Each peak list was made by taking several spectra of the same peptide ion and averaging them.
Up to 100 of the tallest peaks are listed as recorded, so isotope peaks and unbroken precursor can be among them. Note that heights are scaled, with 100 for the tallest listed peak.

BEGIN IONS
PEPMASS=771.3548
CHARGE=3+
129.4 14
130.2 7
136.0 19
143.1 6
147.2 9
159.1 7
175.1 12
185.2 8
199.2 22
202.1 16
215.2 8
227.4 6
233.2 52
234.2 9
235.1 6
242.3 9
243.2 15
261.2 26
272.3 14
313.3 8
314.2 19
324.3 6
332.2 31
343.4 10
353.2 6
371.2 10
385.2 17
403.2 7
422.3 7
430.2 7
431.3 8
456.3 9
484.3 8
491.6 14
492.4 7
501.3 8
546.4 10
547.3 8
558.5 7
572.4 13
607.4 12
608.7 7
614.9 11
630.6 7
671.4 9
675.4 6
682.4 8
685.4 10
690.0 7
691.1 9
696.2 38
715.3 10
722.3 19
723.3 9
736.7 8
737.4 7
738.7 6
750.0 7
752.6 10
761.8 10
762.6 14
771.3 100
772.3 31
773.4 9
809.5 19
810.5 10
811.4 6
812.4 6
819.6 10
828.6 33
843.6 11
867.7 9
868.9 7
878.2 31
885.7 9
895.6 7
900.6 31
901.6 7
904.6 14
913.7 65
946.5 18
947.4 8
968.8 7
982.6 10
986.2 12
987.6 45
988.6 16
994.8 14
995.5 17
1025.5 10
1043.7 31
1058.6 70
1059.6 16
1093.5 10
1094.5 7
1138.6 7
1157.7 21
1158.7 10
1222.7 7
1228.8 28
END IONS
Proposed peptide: LLPYAVDC[Carbamidomethyl]GTEFHSDANSTSK
Confidence: firm
Modified residues: carbamidomethylation on C8; Chemical formula: C99H150N26O36S; Intensity explained: 28%; Bonds covered: 14 of 20
Ions assigned: y1 = 147.2; y4 = 422.3; y6 = 607.4; y7 = 722.3; y8 = 809.5; y9 = 946.5; y10 = 1093.5; y11 = 1222.7; y13^2 = 691.1; y15^2 = 828.6; y16^2 = 878.2; y17^2 = 913.7; y18^2 = 994.8; y19^2 = 1043.7; y19^3 = 696.2; b3 = 324.3; b5 = 558.5; b13^2 = 752.6; a2 = 199.2; imm Y = 136.0; y7 M+1 = 723.3; y8 M+1 = 810.5; y9 M+1 = 947.4; y10 M+1 = 1094.5

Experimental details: Species of origin: Zea mays. Fragmentation was done with HCD. Expect fragment mass errors of up to 0.5 m/z.